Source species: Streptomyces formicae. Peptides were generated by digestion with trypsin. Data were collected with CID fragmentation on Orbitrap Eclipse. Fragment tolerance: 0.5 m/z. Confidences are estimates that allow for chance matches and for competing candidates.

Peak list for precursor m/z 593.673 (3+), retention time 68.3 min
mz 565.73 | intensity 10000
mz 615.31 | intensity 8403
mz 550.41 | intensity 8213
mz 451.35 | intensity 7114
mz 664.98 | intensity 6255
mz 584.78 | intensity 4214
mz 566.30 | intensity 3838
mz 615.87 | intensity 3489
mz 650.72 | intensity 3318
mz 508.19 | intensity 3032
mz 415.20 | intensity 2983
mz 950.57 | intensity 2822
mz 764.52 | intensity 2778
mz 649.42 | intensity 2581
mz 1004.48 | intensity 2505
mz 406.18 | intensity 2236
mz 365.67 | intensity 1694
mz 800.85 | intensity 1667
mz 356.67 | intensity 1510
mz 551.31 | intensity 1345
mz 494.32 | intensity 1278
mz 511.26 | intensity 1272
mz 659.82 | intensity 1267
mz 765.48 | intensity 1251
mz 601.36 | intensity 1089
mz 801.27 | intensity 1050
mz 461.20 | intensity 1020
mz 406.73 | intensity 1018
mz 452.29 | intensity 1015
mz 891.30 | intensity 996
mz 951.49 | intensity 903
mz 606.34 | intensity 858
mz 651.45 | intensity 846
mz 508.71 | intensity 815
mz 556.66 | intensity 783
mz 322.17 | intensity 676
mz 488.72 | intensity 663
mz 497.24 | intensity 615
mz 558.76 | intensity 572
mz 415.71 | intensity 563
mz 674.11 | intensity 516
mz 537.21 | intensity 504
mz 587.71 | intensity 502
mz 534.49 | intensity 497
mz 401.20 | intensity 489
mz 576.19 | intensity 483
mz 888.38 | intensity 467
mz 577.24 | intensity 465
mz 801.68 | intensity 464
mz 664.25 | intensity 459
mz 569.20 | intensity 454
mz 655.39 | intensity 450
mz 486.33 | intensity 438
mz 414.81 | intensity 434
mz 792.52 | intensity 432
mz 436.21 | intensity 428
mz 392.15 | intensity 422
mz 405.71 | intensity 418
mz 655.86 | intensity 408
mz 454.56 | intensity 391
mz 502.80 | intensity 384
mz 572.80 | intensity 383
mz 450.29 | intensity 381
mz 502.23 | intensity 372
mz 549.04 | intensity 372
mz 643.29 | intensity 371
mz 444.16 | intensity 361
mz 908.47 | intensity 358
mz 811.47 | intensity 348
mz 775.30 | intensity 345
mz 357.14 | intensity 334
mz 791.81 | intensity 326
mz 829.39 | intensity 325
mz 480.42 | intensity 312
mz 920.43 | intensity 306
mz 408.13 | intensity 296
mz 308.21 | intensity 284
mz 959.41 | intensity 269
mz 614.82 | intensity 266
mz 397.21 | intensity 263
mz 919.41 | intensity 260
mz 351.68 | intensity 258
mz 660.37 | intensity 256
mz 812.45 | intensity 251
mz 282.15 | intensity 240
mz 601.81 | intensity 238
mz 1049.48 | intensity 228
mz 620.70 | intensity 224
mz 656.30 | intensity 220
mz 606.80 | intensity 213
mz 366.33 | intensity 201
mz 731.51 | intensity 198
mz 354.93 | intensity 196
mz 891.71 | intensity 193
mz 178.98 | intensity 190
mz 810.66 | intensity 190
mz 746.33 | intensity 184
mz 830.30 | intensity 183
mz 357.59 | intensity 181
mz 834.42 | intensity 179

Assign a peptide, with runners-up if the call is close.
[TMTpro]-GSGHSVWDVVK[TMTpro], almost certain, 99%

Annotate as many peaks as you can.
| m/z | ion |
|---|---|
| 356.67 | b5-H2O²⁺ |
| 365.67 | b5²⁺ |
| 406.18 | b6-H2O²⁺ |
| 415.20 | b6²⁺ |
| 451.35 | y1 |
| 452.29 | y1 isotope |
| 508.19 | b7²⁺ |
| 550.41 | y2 |
| 551.31 | y2 isotope |
| 565.73 | b8²⁺ |
| 606.34 | b9-H2O²⁺ |
| 615.31 | b9²⁺ |
| 643.29 | b4 |
| 649.42 | y3 |
| 664.98 | b10²⁺ |
| 764.52 | y4 |
| 765.48 | y4 isotope |
| 811.47 | b6-H2O |
| 829.39 | b6 |
| 830.30 | b6 isotope |
| 950.57 | y5 |
| 951.49 | y5 isotope |

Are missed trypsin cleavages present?
Zero missed sites.

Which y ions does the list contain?
y1, y2, y3, y4 and y5.

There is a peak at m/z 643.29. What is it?
That peak, m/z 643.29, is b4: the first 4 residues (GSGH), charge 1+.